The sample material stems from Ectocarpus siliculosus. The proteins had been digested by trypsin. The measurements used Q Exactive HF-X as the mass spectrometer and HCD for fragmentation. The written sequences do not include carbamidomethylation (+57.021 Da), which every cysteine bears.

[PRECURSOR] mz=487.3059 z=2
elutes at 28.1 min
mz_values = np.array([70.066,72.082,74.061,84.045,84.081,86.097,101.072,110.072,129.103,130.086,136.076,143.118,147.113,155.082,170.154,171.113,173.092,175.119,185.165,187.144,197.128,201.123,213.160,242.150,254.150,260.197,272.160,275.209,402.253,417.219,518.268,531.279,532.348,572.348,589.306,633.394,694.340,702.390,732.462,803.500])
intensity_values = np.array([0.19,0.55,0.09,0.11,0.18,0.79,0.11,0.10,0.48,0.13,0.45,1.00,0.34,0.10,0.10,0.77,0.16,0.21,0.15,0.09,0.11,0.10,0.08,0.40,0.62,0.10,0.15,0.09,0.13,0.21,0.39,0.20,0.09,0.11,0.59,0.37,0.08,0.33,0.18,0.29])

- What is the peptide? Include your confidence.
  1) GLAVTSGLKK [firm]

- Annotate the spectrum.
  72.082: V immonium; 74.061: T immonium; 84.081: K-17 immonium; 86.097: L/I immonium; 129.103: y1-18; 130.086: y1-17; 143.118: a2; 147.113: y1; 171.113: b2; 201.123: int VT; 242.150: b3; 275.209: y2; 402.253: y8(2+); 532.348: y5; 633.394: y6; 732.462: y7; 803.500: y8
Further peaks fit a co-eluting peptide: ATVLATGGAGR (2+, m/z 487.28): 173.092: b2; 175.119: y1; 272.160: b3; 417.219: y5; 518.268: y6; 589.306: y7; 702.390: y8